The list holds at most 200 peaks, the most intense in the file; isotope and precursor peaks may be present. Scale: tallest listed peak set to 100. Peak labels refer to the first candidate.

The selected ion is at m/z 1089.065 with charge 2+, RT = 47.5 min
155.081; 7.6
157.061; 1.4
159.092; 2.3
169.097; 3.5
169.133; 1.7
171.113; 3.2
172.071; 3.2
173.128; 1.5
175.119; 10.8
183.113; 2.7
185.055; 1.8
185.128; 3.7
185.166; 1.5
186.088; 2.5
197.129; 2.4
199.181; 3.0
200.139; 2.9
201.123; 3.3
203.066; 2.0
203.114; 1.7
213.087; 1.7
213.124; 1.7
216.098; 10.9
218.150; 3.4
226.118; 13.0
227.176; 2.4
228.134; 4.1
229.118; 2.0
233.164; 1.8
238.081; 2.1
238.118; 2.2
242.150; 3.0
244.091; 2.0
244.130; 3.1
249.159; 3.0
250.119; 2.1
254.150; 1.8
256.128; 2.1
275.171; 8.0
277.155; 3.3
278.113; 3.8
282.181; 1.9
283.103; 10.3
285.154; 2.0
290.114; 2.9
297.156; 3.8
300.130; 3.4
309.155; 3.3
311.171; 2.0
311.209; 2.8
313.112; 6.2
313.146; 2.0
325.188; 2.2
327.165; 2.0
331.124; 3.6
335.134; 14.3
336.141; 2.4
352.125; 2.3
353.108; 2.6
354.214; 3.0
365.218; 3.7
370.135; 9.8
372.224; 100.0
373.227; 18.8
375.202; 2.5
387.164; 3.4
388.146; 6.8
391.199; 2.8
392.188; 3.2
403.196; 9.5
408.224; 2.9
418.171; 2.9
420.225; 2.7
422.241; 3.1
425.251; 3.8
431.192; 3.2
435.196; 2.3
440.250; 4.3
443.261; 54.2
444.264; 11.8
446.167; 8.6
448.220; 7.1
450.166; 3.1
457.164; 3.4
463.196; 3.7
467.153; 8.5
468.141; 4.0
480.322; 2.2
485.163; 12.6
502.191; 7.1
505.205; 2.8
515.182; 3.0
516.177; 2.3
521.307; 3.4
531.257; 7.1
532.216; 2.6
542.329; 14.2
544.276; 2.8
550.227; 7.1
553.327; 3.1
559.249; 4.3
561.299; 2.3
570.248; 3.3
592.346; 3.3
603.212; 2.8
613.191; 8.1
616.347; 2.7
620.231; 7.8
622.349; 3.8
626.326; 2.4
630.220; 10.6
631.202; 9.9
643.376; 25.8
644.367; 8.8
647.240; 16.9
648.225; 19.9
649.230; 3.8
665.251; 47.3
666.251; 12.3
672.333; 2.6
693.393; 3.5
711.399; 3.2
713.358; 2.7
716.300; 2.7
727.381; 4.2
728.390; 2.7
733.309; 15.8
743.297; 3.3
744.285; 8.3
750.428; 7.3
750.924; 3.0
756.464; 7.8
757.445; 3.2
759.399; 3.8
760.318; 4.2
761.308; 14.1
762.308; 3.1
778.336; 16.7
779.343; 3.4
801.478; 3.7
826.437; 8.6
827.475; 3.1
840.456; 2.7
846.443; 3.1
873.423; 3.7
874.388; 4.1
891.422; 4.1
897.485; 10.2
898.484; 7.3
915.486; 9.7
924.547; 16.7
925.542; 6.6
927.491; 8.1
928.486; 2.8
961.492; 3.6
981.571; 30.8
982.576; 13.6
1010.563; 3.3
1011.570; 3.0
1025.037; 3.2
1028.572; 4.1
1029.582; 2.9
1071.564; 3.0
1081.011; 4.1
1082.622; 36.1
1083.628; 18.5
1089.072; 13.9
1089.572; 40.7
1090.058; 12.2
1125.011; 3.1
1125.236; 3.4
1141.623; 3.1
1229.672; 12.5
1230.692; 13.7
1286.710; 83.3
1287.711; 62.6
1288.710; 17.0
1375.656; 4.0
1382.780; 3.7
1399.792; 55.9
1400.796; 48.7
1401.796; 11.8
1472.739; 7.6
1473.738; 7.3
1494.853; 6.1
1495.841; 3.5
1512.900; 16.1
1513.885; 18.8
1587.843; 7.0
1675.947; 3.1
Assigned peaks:
y4+ 372.22
y14+ 1286.71
y14+ iso1 1287.71
y15+ 1399.79
y5+ 443.26
y15+ iso1 1400.80
b6+ 665.25
y12+ 1082.62
y11+ 981.57
y7+ 643.38
b6-NH3+ 648.23
y4+ iso1 373.23
y12+ iso1 1083.63
y14+ iso2 1288.71
b6-H2O+ 647.24
y10+ 924.55
b7+ 778.34
internal GNY 335.13
y6+ 542.33
b7-NH3+ 761.31
y11+ iso1 982.58
internal GPA 226.12
b5-NH3+ 485.16
b6+ iso1 666.25
y5+ iso1 444.26
y15+ iso2 1401.80
internal SQ 216.10
b4-H2O+ 370.14
y19-NH3++ 915.49
internal FTGP 403.20
y3+ 275.17
y8+ 756.46
internal GP 155.08
internal GNYI 448.22
b5+ 502.19
b4+ 388.15
b3-H2O+ 313.11
y16-H2O+ 1494.85
b7-H2O+ 760.32
b8+ 891.42
b8-NH3+ 874.39
b6-NH3+ iso1 649.23
internal APGA 297.16
internal NY 278.11
internal AL 185.13
internal QGNY 463.20
b3+ 331.12
internal PA 169.10
internal SQGN 387.16
internal QGN 300.13
y2+ 218.15
b7+ iso1 779.34
internal YI 277.16
y2-NH3+ 201.12
internal GN 172.07
internal IG 171.11
b7-NH3+ iso1 762.31
y17+ 1675.95
y4-H2O+ 354.21
internal II-CO 199.18
internal YI-CO 249.16
y2-H2O+ 200.14
internal NYI 391.20
internal QG 186.09
internal GNY iso1 336.14
internal II 227.18
internal VAPG 325.19
internal TGP-H2O 238.12
internal TGP 256.13
internal NY-CO 250.12
b2+ 203.07
internal TGPA 327.17
internal PAL 282.18
b2-H2O+ 185.06
Candidates, best first: {"DSQGNYIIGFTGPALTVAPGAK": "99%"}
PTMs: none
Molecular formula: C98H153N25O31
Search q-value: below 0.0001
Precursor neutral mass: 2176.115 Da
Order not shown by the fragments: D1-S2, G9-F10, P13-A14, A21-K22

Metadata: The digest was prepared with trypsin. For these measurements the instrument was Q Exactive.